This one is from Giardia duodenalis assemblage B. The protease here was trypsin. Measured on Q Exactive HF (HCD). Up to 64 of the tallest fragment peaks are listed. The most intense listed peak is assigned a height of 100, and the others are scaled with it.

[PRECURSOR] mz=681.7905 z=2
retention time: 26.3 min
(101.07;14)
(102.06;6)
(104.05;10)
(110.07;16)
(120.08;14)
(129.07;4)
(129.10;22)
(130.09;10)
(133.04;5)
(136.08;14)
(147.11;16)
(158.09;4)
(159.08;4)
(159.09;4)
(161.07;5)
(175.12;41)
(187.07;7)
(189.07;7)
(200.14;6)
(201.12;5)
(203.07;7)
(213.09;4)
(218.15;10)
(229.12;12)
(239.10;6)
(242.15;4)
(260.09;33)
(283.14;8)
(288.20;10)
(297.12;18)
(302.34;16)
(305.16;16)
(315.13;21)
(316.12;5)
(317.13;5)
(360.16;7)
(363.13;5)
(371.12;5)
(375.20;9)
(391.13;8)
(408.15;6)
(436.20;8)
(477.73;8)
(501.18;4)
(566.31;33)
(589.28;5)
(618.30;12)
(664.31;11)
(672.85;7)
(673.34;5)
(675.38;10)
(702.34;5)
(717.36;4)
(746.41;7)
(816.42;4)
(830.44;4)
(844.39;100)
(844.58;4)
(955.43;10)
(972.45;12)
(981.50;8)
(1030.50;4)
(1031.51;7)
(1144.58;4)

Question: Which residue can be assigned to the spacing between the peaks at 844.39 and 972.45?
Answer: The gap is 128.06, which matches glutamine (Q), residue mass 128.06.

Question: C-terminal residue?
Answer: Arginine, symbol R.

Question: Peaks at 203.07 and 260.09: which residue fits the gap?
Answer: It works out to 57.02, which fits glycine (G) (residue mass 57.02).

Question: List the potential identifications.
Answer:
- SDGMQPEGWAER 0.99

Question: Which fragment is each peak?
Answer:
- y1, 175.12
- y3, 375.20
- y5, 618.30
- y7, 844.39
- y8, 972.45
- b2, 203.07
- b3, 260.09
- b4, 391.13
- y1-NH3, 158.09
- y8-NH3, 955.43
- y8-H2O++, 477.73
- b5-H2O, 501.18
- a4, 363.13
- internal-GMQ, 317.13
- Imm-Q, 101.07
- Imm-E, 102.06
- Imm-M, 104.05
- Imm-W, 159.09

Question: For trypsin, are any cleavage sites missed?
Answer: No missed cleavages.

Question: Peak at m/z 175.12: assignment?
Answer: The ion y1 accounts for m/z 175.12: the last residue (R), charge 1+.

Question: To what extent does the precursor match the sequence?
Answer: Error -0.4 ppm vs. calculated m/z 681.7908.

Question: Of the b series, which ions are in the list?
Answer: b2, b3 and b4.